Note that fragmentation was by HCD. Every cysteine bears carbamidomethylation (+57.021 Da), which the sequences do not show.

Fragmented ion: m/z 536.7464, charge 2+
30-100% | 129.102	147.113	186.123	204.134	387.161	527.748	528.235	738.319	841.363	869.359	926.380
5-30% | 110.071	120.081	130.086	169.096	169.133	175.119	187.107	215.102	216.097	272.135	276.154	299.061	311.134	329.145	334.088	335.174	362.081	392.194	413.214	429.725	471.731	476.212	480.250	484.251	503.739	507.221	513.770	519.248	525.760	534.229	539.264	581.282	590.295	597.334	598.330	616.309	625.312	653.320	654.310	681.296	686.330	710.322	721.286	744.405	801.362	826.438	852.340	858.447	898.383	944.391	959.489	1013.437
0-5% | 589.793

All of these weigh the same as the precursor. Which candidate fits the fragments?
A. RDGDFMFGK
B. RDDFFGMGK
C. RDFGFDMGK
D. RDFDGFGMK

It is B, RDDFFGMGK.

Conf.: 99%
Ion assignments: 204.134 = y2; 869.359 = b7; 738.319 = b6; 926.380 = b8; 129.102 = y1-H2O; 387.161 = b3; 841.363 = a7; 147.113 = y1; 528.235 = parent-NH3 2+; 186.123 = y2-H2O; 681.296 = b5; 392.194 = y4; 130.086 = y1-NH3; 686.330 = y6; 534.229 = b4; 335.174 = y3; 120.081 = immonium F; 272.135 = b2; 898.383 = a8; 187.107 = y2-NH3; 801.362 = y7; 539.264 = y5; 710.322 = a6; 852.340 = b7-NH3; 721.286 = b6-NH3